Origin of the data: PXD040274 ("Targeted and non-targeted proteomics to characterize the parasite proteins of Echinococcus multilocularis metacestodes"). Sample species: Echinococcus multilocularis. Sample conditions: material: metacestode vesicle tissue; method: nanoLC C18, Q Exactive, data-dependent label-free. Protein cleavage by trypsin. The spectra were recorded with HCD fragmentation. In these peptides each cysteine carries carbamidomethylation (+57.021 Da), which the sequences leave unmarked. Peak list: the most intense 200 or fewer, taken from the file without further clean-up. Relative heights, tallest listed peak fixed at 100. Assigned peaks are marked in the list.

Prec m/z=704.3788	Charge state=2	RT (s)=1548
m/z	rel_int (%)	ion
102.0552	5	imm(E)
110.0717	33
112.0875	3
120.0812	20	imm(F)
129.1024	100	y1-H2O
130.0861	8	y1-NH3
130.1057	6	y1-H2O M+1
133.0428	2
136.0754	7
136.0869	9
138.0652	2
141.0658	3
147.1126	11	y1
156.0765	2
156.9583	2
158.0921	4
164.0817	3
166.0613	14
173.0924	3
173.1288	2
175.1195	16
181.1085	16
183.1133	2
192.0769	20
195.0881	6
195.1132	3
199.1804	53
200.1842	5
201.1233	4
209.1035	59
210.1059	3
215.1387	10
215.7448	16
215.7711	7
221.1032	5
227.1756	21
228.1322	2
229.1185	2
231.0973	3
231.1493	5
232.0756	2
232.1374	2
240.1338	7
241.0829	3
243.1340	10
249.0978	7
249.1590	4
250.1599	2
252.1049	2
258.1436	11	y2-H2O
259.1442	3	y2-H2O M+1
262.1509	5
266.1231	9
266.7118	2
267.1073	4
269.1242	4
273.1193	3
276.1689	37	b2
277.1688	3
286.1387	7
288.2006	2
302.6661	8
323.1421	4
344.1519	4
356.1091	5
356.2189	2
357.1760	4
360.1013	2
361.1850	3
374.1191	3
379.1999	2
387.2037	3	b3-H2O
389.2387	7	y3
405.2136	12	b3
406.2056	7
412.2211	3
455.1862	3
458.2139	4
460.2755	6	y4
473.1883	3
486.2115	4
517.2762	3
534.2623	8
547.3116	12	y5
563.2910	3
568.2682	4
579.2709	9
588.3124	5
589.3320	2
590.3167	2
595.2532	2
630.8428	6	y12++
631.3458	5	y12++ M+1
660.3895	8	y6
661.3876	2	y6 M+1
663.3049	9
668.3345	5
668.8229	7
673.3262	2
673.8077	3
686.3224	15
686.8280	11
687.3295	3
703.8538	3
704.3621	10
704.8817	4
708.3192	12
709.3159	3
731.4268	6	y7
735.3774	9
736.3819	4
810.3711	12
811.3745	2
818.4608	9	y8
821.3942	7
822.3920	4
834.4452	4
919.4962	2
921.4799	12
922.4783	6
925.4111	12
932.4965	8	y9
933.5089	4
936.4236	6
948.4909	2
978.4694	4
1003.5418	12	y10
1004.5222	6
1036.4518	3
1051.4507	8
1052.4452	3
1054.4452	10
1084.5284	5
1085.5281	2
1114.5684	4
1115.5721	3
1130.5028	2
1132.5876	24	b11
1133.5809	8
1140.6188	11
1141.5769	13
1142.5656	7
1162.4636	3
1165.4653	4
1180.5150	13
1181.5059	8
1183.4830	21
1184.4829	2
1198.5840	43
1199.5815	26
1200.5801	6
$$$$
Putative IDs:
* FKEANSALSALEK: 0.99
Chemical formula: C62H102N16O21
Monoisotopic mass: 1406.7405 Da
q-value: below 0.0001
Observed mass: 1406.743 Da
Further peaks fit a co-eluting peptide: LLEEDFEQSSGR, charge 2, m/z 705.33; its peaks: y1 175.1195, b2 227.1756, b3 356.2189, y4 406.2056, y5 534.2623, y6 663.3049, y7 810.3711, y9 1054.4452, y10 1183.4830